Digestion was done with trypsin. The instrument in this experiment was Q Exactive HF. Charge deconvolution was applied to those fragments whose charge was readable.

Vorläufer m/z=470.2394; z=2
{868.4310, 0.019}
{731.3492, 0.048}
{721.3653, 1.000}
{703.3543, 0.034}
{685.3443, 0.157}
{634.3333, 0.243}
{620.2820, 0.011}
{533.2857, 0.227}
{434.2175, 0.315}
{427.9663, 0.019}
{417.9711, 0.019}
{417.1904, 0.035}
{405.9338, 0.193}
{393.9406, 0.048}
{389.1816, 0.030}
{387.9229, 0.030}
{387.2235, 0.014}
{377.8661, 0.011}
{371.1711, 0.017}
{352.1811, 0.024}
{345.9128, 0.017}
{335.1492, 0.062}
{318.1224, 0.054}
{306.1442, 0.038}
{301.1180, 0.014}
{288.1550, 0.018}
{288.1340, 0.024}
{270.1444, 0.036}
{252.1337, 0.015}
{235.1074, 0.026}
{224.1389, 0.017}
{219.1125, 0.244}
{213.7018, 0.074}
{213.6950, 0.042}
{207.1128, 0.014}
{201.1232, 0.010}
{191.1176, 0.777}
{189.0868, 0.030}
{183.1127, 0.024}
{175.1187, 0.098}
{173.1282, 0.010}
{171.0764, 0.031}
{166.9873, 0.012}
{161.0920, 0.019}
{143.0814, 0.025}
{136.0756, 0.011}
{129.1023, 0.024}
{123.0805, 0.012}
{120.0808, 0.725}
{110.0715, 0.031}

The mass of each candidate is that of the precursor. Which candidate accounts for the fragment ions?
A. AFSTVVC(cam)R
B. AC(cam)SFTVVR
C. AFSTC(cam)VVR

The answer is A.

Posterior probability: 99%
Identified fragments:
imm(F): 120.0808
int ST-28: 161.0920
int ST-18: 171.0764
int TV-28: 173.1282
y1: 175.1187
int TV-18: 183.1127
int ST: 189.0868
a2: 191.1176
int TV: 201.1232
int FS-28: 207.1128
b2: 219.1125
int FS: 235.1074
int STV-18: 270.1444
b3-18: 288.1340
int STV: 288.1550
b3: 306.1442
y2-17: 318.1224
y2: 335.1492
y6-18^2: 352.1811
int STVV: 387.2235
b4-18: 389.1816
y3-17: 417.1904
y3: 434.2175
y4: 533.2857
y5: 634.3333
y6-18: 703.3543
y6: 721.3653
y7: 868.4310